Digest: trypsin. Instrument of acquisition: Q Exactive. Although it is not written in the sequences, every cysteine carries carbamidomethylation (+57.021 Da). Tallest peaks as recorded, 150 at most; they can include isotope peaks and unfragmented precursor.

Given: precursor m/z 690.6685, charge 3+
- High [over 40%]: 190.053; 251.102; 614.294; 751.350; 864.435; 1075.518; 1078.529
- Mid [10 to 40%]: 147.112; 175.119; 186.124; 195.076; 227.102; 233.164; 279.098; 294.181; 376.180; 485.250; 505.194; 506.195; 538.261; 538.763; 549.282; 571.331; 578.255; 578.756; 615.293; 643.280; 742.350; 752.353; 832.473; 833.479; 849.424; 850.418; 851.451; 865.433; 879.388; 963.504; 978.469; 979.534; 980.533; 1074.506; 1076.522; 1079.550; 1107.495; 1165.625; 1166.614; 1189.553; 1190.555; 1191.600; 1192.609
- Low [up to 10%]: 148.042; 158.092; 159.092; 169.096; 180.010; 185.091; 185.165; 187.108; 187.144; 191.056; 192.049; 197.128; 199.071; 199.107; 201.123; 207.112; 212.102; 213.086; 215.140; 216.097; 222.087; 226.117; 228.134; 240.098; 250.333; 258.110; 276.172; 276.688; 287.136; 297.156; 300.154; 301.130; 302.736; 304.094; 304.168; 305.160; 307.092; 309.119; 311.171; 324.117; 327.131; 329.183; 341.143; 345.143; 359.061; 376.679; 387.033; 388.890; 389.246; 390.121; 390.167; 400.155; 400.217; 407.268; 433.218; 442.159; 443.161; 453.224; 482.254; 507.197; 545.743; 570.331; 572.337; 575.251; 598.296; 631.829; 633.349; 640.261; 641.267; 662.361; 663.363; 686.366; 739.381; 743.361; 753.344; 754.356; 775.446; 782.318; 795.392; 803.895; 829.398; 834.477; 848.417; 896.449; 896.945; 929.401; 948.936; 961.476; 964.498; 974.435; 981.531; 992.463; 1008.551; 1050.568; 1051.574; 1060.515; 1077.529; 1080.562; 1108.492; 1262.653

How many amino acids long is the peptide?
It contains 17 residues.

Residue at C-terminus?
Arginine (R).

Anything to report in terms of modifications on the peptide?
Nope.

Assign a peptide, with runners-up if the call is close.
1. DYGKESQALDVLHEYFR [99%]

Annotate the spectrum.
175.119 y1 | 485.250 y3 | 614.294 y4 | 751.350 y5 | 376.180 y5^2+ | 864.435 y6 | 963.504 y7 | 482.254 y7^2+ | 1078.529 y8 | 1262.653 y10 | 631.829 y10^2+ | 739.381 y12^2+ | 803.895 y13^2+ | 896.449 y15^2+ | 279.098 b2 | 879.388 b8 | 992.463 b9 | 1107.495 b10 | 158.092 y1-17 | 305.160 y2-17 | 1060.515 y8-18 | 575.251 b5-18 | 545.743 b10-17^2+ | 251.102 a2 | 287.136 int SQA | 300.154 int ALD | 400.217 int SQAL | 376.679 y5^2+ isotope | 615.293 y4 isotope | 752.353 y5 isotope | 865.433 y6 isotope | 896.945 y15^2+ isotope | 1108.492 b10 isotope

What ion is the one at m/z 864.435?
The ion at m/z 864.435 is y6, corresponding to the last 6 residues (LHEYFR), charge 1+.